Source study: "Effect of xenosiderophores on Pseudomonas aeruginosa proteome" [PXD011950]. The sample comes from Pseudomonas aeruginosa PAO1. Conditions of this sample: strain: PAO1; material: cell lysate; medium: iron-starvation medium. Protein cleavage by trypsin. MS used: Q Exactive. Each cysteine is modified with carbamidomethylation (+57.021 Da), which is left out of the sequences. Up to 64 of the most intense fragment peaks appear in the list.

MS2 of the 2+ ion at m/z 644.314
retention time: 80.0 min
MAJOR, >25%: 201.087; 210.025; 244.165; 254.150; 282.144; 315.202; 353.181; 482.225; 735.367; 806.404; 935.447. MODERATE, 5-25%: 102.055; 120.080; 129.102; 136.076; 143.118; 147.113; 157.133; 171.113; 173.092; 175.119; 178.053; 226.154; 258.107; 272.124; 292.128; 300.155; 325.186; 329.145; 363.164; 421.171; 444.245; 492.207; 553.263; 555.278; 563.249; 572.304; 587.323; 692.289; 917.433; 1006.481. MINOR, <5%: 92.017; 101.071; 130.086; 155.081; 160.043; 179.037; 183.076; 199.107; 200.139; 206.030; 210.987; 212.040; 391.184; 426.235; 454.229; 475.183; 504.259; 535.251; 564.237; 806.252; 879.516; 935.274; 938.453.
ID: (-17.03)-QAVAEAYQEAPK
Probability correct: 99%
Alternative assignments: n/a
Molecular formula: C57H86N14O20; Share of listed intensity explained: 87%; Bond coverage: 10 of 11; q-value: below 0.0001; Protein's organism: Pseudomonas aeruginosa; Observed mass: 1286.613 Da; Residues whose order the peaks leave open: Q1-A2
Assigned peaks: imm. Q = 101.071; imm. E = 102.055; y1-H2O = 129.102; y1-NH3 = 130.086; imm. Y = 136.076; internal AV-CO = 143.118; y1 = 147.113; a2 = 155.081; internal AV = 171.113; internal AE-CO = 173.092; b2 = 183.076; internal AE = 201.087; y2-H2O = 226.154; y2 = 244.165; a3 = 254.150; internal QE = 258.107; internal AEA = 272.124; b3 = 282.144; internal YQ = 292.128; internal VAE = 300.155; y3 = 315.202; a4 = 325.186; internal QEA = 329.145; b4 = 353.181; internal AYQ = 363.164; internal YQE = 421.171; y4-H2O = 426.235; y4 = 444.245; a5 = 454.229; b5 = 482.225; internal EAYQ = 492.207; b6-H2O = 535.251; b6 = 553.263; y5-NH3 = 555.278; y5 = 572.304; y6 = 735.367; y7 = 806.404; y8-H2O = 917.433; y8 = 935.447; y9 = 1006.481